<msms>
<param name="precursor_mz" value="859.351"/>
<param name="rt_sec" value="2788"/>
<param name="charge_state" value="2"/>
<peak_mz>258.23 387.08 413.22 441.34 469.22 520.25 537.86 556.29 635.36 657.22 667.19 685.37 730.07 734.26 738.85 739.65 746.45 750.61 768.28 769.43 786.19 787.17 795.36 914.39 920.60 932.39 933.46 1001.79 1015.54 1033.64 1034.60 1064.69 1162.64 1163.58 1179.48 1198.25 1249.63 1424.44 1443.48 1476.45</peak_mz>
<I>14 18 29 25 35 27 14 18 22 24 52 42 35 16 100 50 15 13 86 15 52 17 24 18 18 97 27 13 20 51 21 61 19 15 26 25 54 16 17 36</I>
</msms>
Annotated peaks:
y4: 520.25
y5 +D: 635.36
y6 +V: 734.26
y8 +PT: 932.39
y9 +T: 1033.64
y10 +E: 1162.64
y11 +S: 1249.63
b4: 469.22
b5 +S: 556.29
b6 +E: 685.37
b7 +T: 786.19
y2-H2O: 258.23
y8-H2O: 914.39
y9-H2O: 1015.54
b6-H2O: 667.19
b7-H2O: 768.28
b13-H2O: 1424.44
a4: 441.34
a6 or b12²⁺: 657.22
b7-H2O 13C: 769.43
b7 13C: 787.17
y8 13C: 933.46
y9 13C: 1034.60
y10 13C: 1163.58
Rank 1: C(pyrocam)TSHSETPTVDDEEK 70% or something unlisted 30%
Precursor neutral mass: 1716.687 Da

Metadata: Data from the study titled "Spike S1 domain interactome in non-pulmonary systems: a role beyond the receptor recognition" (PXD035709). The sample was sourced from Homo sapiens. Recorded for this sample: strain: HK-2 (kidney); material: cell membrane protein extract; treatment: pre-clearing control (naked protein G beads); extract: protein G bead eluate (5% SDS). The digest was prepared with trypsin. How were the spectra acquired? On LTQ, using CID. Fragment masses are of low resolution, good to about 0.5 m/z.